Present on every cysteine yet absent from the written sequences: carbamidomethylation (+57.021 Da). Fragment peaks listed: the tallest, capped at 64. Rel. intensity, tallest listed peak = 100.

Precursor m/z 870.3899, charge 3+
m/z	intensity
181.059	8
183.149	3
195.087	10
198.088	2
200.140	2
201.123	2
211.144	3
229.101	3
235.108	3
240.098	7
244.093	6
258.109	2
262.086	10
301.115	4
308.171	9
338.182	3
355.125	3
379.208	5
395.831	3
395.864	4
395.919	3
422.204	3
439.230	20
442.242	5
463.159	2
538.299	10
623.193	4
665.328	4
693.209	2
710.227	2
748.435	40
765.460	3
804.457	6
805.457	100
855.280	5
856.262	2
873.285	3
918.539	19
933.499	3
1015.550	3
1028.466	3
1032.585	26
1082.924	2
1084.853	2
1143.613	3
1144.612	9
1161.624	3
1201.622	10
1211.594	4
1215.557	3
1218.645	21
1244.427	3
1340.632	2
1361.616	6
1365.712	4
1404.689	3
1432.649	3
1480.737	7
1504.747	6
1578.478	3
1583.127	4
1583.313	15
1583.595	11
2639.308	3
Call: NM[+15.9949]SNCSYQQDFGENLGPLVTYR
P(correct): 90%
Not ruled out: none close
Chemical formula: C110H165N31O39S2
Precursor mass error: +6.0 ppm
Cleavages seen: 16 of 21
Neutral mass: 2608.148 Da
Order not shown by the fragments: N1-M2, S3-N4, P17-L18, Y21-R22
Fragment matches:
181.059	8	unknown
183.149	3	int. PL-CO
195.087	10	unknown
198.088	2	b2-CH4SO
200.140	2	unknown
201.123	2	int. VT
211.144	3	int. PL
229.101	3	unknown
235.108	3	unknown
240.098	7	unknown
244.093	6	int. QD
258.109	2	unknown
262.086	10	b2
301.115	4	int. GEN
308.171	9	unknown
338.182	3	y2
355.125	3	unknown
379.208	5	unknown
395.831	3	unknown
395.864	4	unknown
395.919	3	unknown
422.204	3	y3-NH3
439.230	20	y3
442.242	5	unknown
463.159	2	b4
538.299	10	y4
623.193	4	b5
665.328	4	unknown
693.209	2	unknown
710.227	2	b6
748.435	40	y6
765.460	3	unknown
804.457	6	unknown
805.457	100	y7
855.280	5	b7-H2O
856.262	2	b7-NH3
873.285	3	b7
918.539	19	y8
933.499	3	unknown
1015.550	3	y9-NH3
1028.466	3	unknown
1032.585	26	y9
1082.924	2	unknown
1084.853	2	unknown
1143.613	3	y10-H2O
1144.612	9	y10-NH3
1161.624	3	y10
1201.622	10	y11-NH3
1211.594	4	unknown
1215.557	3	unknown
1218.645	21	y11
1244.427	3	b10
1340.632	2	unknown
1361.616	6	unknown
1365.712	4	y12
1404.689	3	unknown
1432.649	3	unknown
1480.737	7	y13
1504.747	6	unknown
1578.478	3	unknown
1583.127	4	unknown
1583.313	15	unknown
1583.595	11	unknown
2639.308	3	unknown

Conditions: The sample was obtained from Schistosoma mansoni. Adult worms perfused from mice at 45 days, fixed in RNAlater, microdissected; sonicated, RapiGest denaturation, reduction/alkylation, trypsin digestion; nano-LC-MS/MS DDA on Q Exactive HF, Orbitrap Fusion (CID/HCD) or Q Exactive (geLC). Experimental condition: material: esophageal fragment; time: adult, 45 days after mouse infection. Digestion of the proteins employed trypsin.